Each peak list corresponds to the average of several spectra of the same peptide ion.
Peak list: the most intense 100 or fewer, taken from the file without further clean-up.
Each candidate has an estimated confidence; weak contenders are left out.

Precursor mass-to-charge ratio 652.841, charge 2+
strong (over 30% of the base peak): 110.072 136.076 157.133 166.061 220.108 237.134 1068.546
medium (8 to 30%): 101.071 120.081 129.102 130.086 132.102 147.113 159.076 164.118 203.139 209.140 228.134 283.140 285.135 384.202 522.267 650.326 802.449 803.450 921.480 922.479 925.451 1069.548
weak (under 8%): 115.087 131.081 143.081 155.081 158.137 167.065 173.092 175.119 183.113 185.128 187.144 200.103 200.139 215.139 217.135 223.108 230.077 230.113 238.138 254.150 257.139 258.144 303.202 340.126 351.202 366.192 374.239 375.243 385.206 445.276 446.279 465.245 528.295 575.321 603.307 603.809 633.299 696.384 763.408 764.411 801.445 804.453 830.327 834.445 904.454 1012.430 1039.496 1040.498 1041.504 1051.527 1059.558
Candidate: VHFSAIQGNGFK (almost certain, 99%)
Calculated mass: 1303.6673 Da
Explained intensity: 59%
Order taken from the database: G10-F11
Assignments:
101.071  Q immonium
110.072  H immonium
120.081  F immonium
129.102  y1-H2O
130.086  y1-NH3
131.081  int. SA-CO
147.113  y1
157.133  int. AI-CO
158.137  int. AI-CO M+1
159.076  int. SA
185.128  int. AI
209.140  a2
237.134  b2
238.138  b2 M+1
257.139  int. HF-CO
258.144  int. HF-CO M+1
285.135  int. HF
351.202  y3
366.192  b3-H2O
384.202  b3
385.206  b3 M+1
465.245  y4
522.267  y5
603.307  y11 2+
603.809  y11 2+ M+1
633.299  y6-NH3
650.326  y6
763.408  y7
764.411  y7 M+1
834.445  y8
904.454  y9-NH3
921.480  y9
922.479  y9 M+1
1051.527  y10-NH3
1068.546  y10
1069.548  y10 M+1

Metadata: Sample: Escherichia coli. MS/MS fragmentation: HCD.